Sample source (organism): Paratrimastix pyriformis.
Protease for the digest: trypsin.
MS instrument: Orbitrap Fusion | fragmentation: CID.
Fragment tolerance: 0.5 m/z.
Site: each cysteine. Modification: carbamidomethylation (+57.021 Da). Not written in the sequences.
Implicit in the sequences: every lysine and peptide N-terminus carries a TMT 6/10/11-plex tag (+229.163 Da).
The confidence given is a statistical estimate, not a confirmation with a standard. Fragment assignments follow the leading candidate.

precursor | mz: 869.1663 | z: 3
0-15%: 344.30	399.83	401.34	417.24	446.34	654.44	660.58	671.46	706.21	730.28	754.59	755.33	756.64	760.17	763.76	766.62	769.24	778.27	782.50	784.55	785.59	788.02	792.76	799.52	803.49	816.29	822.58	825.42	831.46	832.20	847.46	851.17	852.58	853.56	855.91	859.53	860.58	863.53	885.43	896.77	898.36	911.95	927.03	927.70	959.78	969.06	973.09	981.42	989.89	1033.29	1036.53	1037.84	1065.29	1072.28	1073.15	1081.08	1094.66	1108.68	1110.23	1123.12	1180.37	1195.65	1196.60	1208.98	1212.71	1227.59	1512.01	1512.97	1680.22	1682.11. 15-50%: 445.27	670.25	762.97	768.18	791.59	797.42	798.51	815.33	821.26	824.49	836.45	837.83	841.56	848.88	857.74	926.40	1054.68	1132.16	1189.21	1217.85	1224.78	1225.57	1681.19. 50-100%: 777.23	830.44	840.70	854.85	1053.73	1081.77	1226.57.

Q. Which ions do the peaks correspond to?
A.
- 784.55: y7+
- 885.43: y8+
- 1053.73: y10+
- 706.21: y11++
- 1512.01: y12+
- 756.64: y12++
- 1680.22: y14+
- 840.70: y14++
- 1081.08: y18++
- 344.30: b1+
- 445.27: b2+
- 670.25: b4+
- 926.40: b6+
- 1195.65: b9+
- 777.23: b10++
- 989.89: b14++
- 797.42: b18+++
- 830.44: b19+++
- 766.62: y7-H2O+
- 417.24: a2+
- 768.18: b17+++ or b10-H2O++
- 1094.66: b8+ or b16++
- 446.34: b2+ 13C
- 1054.68: y10+ 13C
- 1196.60: b9+ 13C

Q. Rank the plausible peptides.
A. {"NTPQQQPATKPATRPLNSVV": 0.99}

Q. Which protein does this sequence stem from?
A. Ribosome production factor 1 (PAPYR_6219, A0ABQ8UI52), residues 1410 to 1429.

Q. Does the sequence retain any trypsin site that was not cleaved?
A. No missed cleavages.